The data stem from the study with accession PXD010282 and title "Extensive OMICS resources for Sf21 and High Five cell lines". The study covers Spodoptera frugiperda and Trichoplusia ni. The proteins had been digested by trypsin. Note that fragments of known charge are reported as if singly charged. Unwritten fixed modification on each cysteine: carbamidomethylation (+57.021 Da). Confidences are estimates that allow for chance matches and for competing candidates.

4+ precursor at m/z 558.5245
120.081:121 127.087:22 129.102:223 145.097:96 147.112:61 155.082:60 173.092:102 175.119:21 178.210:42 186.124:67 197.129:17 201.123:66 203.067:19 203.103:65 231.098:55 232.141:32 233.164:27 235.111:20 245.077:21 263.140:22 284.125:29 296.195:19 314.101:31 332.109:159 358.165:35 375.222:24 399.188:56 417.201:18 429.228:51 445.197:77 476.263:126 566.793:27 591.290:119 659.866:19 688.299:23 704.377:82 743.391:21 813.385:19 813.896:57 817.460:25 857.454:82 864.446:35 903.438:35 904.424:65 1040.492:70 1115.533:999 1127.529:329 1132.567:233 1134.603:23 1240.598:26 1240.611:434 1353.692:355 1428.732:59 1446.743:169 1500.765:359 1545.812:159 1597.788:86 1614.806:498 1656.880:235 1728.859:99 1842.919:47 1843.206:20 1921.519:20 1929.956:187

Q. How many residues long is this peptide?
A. The peptide is 19 residues long.

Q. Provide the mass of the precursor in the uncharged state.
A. 2230.069 Da, i.e. (m/z − 1.00728) × 4.

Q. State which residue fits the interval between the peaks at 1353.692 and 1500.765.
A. It works out to 147.073, which fits phenylalanine (F) (residue mass 147.068).

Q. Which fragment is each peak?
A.
120.081: imm. F
129.102: y1-H2O
145.097: a2
147.112: y1
155.082: b2-H2O
173.092: b2
201.123: int. LS
203.067: int. SD
203.103: int. TE-CO
231.098: int. TE
284.125: b3-H2O
314.101: int. ESD-H2O
332.109: int. ESD
375.222: y3
813.896: b14-H2O 2+
864.446: y14 2+
903.438: y7
1040.492: y8
1127.529: y9
1240.611: y10
1353.692: y11
1500.765: y12
1597.788: y13-NH3
1614.806: y13
1842.919: y15
1929.956: y16

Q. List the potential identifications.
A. ATESDINFLLSHCRPDVEK (near certain, 99%)